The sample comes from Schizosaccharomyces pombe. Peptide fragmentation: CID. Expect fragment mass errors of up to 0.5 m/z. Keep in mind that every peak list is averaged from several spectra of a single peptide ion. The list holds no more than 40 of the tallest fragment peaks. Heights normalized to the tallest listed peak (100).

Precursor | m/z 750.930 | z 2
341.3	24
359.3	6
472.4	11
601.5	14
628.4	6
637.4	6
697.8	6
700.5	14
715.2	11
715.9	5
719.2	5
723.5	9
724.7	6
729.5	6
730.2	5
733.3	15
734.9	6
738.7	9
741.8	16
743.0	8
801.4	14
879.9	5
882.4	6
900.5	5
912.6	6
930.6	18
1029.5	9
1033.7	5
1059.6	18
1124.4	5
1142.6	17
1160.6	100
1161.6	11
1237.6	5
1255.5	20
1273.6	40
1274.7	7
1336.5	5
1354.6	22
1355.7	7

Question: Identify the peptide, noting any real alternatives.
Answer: NLITEETVELLVK (confidence 99%)

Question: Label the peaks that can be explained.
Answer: 341.3 [b3 or y3-H2O], 359.3 [y3], 472.4 [y4], 601.5 [y5], 637.4 [y11++], 700.5 [y6], 741.8 [precursor-H2O++], 801.4 [b7], 882.4 [b8-H2O], 900.5 [b8], 912.6 [y8-H2O], 930.6 [y8], 1029.5 [b9], 1059.6 [y9], 1142.6 [b10], 1160.6 [y10], 1161.6 [y10 M+1], 1237.6 [b11-H2O], 1273.6 [y11], 1274.7 [y11 M+1]

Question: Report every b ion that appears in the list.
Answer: b7, b8, b9 and b10.

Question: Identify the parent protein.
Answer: Glucose-6-phosphate isomerase (pgi1, P78917), residues 63 to 75.